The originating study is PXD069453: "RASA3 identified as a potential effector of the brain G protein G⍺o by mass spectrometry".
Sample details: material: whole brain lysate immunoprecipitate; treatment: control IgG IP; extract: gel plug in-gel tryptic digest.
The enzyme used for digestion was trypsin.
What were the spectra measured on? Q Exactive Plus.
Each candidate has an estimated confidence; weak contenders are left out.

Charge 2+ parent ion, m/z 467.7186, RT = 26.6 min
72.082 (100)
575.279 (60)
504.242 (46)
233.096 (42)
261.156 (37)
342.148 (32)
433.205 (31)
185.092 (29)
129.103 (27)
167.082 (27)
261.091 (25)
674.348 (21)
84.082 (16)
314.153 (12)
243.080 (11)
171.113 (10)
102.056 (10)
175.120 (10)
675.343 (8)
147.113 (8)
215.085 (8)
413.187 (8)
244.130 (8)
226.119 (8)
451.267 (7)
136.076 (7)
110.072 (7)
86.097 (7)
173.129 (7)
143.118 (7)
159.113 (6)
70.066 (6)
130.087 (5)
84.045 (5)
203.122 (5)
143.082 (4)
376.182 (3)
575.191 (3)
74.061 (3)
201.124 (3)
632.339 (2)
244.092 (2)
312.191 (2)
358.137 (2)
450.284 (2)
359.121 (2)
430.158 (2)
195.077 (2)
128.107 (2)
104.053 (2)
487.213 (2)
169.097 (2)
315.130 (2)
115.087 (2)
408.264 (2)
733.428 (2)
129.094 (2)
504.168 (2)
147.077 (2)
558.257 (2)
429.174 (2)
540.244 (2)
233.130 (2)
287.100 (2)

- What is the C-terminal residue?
  K = lysine.

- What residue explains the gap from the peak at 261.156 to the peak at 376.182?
  Gap 115.026: aspartate (D), residue mass 115.027.

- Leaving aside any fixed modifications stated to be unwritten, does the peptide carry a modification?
  Nope.

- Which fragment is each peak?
  72.082  Imm-V
575.279  y_6
504.242  y_5
233.096  a_2
261.156  y_2
342.148  b_3-H2O
433.205  y_4
129.103  y_1-H2O
261.091  b_2
674.348  y_7
84.082  Imm-K-NH3
243.080  b_2-H2O
171.113  VA internal
102.056  a_1
147.113  y_1
413.187  b_4-H2O
244.130  y_2-NH3
143.118  VA-CO internal
130.087  y_1-NH3
84.045  Imm-E-H2O
143.082  AA internal
376.182  y_3
244.092  AGD internal
358.137  AGDN internal
104.053  Imm-M
487.213  y_5-NH3
315.130  AAGD internal
115.087  AA-CO internal
558.257  y_6-NH3
287.100  GDN internal

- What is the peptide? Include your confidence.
  - EMVAAGDNK - 0.99

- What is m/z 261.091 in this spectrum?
  m/z 261.091 is identified as b_2, representing the first 2 residues (EM), charge 1+.

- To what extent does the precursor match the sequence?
  Calc. m/z 467.7186, error +0.1 ppm.